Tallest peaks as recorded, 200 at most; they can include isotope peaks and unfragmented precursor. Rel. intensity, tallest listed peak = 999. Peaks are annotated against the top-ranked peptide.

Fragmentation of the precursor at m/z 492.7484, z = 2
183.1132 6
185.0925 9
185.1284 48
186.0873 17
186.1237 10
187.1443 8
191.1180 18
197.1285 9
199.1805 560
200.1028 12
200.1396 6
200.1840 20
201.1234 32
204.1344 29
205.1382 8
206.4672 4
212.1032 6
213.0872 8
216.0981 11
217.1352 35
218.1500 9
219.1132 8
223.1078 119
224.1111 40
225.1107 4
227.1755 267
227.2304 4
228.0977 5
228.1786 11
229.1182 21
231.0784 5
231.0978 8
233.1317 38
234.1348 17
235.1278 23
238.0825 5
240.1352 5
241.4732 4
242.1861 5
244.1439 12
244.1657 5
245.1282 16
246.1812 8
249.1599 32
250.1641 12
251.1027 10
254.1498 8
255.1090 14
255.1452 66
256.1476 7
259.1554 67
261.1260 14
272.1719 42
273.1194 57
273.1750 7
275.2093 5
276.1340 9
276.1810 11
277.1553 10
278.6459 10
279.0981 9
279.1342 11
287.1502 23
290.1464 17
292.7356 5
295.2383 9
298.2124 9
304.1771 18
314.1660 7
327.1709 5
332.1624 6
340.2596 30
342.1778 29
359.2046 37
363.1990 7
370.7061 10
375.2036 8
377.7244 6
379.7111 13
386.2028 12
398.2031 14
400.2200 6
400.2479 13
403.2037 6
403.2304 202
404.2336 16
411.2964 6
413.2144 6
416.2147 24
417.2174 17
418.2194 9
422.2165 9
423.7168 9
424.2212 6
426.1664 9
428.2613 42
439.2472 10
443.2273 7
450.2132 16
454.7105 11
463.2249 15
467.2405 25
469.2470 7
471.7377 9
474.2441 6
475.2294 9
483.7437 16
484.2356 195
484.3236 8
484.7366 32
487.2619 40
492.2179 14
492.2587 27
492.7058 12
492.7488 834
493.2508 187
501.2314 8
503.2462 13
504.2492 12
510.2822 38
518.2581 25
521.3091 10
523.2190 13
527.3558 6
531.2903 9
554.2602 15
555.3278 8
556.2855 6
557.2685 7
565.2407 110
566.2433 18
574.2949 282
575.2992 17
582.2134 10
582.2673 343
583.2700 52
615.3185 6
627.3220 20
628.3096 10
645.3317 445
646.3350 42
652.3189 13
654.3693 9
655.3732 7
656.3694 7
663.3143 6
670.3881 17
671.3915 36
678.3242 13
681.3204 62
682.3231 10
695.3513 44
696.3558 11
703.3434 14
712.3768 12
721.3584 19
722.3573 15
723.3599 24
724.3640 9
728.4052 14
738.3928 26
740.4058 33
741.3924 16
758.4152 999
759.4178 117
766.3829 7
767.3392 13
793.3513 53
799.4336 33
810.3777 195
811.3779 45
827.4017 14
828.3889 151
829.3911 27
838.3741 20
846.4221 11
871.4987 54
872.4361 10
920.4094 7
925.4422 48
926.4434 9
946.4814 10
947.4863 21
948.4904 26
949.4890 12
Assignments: 290.1464 -> y2 +DR, 403.2304 -> y3 +I, 518.2581 -> y4 +D, 681.3204 -> y5 +Y, 828.3889 -> y6 +F, 304.1771 -> b2 +RF, 467.2405 -> b3 +Y, 582.2673 -> b4 +D, 695.3513 -> b5 +I, 810.3777 -> b6 +D, 273.1194 -> y2-NH3, 386.2028 -> y3-NH3, 501.2314 -> y4-NH3, 663.3143 -> y5-H2O, 332.1624 -> y5-H2O 2+, 287.1502 -> b2-NH3, 450.2132 -> b3-NH3, 565.2407 -> b4-NH3, 678.3242 -> b5-NH3, 793.3513 -> b6-NH3, 276.1810 -> a2, 439.2472 -> a3, 483.7437 -> parent-H2O 2+, 484.2356 -> parent-NH3 2+, 492.7488 -> parent 2+, 426.1664 -> internal FYD, 404.2336 -> y3 isotope, 484.7366 -> parent-NH3 2+ isotope, 493.2508 -> parent 2+ isotope, 566.2433 -> b4-NH3 isotope, 583.2700 -> b4 isotope, 682.3231 -> y5 isotope, 696.3558 -> b5 isotope, 811.3779 -> b6 isotope, 829.3911 -> y6 isotope
Proposed peptide: RFYDIDR 0.99
Chemical formula: C44H65N13O13
Calculated mass: 983.4825 Da
Precursor error: -0.2 ppm
Matched intensity: 36%
Bond coverage: 6 of 6
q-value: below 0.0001
From protein: Magnesium-protoporphyrin IX monomethyl ester oxidative cyclase, 66 kDa subunit (bchE, H2VFK1)
Order taken from the database: none
Another precursor seems to contribute: LILASQSPR (2+), giving 227.1755 -> b2, 272.1719 -> y2, 340.2596 -> b3, 359.2046 -> y3, 411.2964 -> b4, 487.2619 -> y4, 574.2949 -> y5, 645.3317 -> y6, 758.4152 -> y7, 871.4987 -> y8

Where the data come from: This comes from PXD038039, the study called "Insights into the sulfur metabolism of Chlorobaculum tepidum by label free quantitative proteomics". Sampled organism(s): Chlorobaculum tepidum TLS. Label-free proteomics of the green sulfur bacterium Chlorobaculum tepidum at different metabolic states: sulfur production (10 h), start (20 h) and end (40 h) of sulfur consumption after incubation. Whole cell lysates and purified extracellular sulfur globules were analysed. Experimental condition: material: whole cell lysate; time: 40 hours post incubation. The sample was digested using trypsin. Precursors were fragmented using HCD.